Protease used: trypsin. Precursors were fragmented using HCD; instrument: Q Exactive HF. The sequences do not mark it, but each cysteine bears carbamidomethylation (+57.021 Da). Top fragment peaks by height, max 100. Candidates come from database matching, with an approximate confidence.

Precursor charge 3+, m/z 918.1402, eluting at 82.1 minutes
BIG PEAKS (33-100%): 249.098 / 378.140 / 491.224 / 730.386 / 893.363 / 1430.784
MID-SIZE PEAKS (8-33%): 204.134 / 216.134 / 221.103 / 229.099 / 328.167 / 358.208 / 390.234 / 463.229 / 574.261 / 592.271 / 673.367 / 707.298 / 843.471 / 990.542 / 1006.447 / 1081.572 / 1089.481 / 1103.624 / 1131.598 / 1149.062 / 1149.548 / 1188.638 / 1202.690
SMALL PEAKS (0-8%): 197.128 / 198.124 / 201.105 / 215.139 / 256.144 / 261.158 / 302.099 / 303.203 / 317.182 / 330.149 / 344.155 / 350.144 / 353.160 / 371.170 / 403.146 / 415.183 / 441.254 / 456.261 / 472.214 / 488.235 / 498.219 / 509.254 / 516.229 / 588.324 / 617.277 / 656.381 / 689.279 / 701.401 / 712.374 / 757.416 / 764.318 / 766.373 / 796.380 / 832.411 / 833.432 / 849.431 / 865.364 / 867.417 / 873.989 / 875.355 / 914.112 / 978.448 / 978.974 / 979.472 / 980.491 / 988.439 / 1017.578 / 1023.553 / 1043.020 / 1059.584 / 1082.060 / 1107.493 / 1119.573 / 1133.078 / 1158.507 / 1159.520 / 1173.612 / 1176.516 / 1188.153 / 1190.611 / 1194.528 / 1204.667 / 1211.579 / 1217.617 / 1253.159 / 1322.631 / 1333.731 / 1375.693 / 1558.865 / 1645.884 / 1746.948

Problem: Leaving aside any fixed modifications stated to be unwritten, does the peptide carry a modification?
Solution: Yes, modified as follows: cyclisation to pyroglutamate on the N-terminus.

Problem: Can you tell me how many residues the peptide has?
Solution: Peptide length = 25 residues.

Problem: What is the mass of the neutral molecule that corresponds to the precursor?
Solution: Take the m/z, subtract 1.00728, multiply what remains by 3, and you get 2751.399 Da.

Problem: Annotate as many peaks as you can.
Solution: y2 at 204.134 | y3 at 303.203 | y4 at 390.234 | y6 at 673.367 | y7 at 730.386 | y8 at 843.471 | y9 at 990.542 | y10 at 1103.624 | y11 at 1202.690 | y12 at 1333.731 | y13 at 1430.784 | y14 at 1558.865 | y16 at 1746.948 | y16++ at 873.989 | y19++ at 1023.553 | y21++ at 1131.598 | b2 at 249.098 | b3 at 378.140 | b4 at 491.224 | b5 at 592.271 | b6 at 707.298 | b7 at 764.318 | b8 at 893.363 | b9 at 1006.447 | b10 at 1107.493 | b11 at 1194.528 | b12 at 1322.631 | y7-H2O at 712.374 | b5-H2O at 574.261 | b8-H2O at 875.355 | b9-H2O at 988.439 | b10-H2O at 1089.481 | b11-H2O at 1176.516 | a2 at 221.103 | a3 at 350.144 | a4 at 463.229 | a8 at 865.364 | a9 at 978.448 | IT-H2O internal at 197.128 | SK-H2O internal at 198.124 | PM-CO internal at 201.105 | IT internal at 215.139 | SK internal at 216.134 | PM internal at 229.099 | LF internal at 261.158 | DGE internal at 302.099 | TSK internal at 317.182 | PMV internal at 328.167 | PWS-H2O internal at 353.160 | PWS internal at 371.170 | TDGE internal at 403.146 | DGEI internal at 415.183 | PMVL internal at 441.254 | KPMV internal at 456.261 | PMVLF internal at 588.324 | PMVLFL internal at 701.401

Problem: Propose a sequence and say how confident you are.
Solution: [-17.0265]-QHEITDGEITSKPMVLFLGPWSVGK (very strong)

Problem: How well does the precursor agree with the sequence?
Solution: Calculation gives m/z 918.1387, hence an error of +1.7 ppm.